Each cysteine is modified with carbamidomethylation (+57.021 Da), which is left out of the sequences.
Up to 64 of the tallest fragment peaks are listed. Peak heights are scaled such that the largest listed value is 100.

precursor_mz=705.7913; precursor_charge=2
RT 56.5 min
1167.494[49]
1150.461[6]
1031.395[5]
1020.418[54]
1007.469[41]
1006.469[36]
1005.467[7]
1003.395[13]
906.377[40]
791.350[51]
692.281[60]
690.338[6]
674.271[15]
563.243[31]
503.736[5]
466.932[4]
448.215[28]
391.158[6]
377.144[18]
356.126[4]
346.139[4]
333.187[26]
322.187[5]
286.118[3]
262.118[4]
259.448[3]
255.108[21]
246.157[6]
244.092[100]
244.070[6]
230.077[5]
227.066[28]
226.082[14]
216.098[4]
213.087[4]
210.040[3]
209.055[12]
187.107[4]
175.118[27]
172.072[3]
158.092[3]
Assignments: 158.09 (y1-NH3), 175.12 (y1), 216.10 (a2), 226.08 (b2-H2O), 227.07 (b2-NH3), 230.08 (internal ND), 244.09 (b2), 246.16 (y2), 262.12 (internal FN), 333.19 (y3), 377.14 (internal FND), 391.16 (b3), 448.22 (y4), 563.24 (y5), 674.27 (y6-H2O), 692.28 (y6), 791.35 (y7), 906.38 (y8), 1003.40 (y9-NH3), 1020.42 (y9), 1150.46 (y10-NH3), 1167.49 (y10)
ID: DQFNDVEDDSAR, probability 0.99
PTMs: none | Theoretical neutral mass: 1409.5695 Da | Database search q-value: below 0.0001 | Protein match: Phosphatase, Ppx/GppA family (SPO1859, Q5LSA9) | Protein positions: 220-231 | Organism: Ruegeria pomeroyi

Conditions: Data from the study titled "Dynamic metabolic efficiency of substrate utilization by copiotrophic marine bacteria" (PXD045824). The study covers Alteromonas macleodii and Ruegeria pomeroyi DSS-3. Sample details: strain: DSS-3; material: cells; medium: acetate. Proteins were cut into peptides with trypsin. The mass spectrometer used for acquisition was Orbitrap Fusion.